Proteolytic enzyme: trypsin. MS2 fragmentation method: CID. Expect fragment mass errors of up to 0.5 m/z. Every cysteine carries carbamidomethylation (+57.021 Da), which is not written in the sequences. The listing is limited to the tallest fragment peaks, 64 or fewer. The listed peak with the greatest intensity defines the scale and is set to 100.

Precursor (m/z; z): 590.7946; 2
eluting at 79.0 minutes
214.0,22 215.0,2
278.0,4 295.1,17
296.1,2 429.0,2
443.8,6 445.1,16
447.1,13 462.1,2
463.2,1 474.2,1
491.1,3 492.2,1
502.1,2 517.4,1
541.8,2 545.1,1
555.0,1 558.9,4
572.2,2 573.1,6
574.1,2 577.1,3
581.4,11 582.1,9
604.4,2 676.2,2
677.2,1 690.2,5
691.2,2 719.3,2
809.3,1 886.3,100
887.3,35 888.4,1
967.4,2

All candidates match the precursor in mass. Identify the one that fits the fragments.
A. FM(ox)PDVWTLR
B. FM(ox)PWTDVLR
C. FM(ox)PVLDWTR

Answer: C, FM(ox)PVLDWTR.

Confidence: confident
Peaks accounted for: 278.0 (b2-17), 295.1 (b2), 443.8 (y7(2+)), 445.1 (y3-17), 462.1 (y3), 491.1 (b4), 577.1 (y4), 581.4 (p-18(2+)), 690.2 (y5), 719.3 (b6), 886.3 (y7), 887.3 (y7 M+1)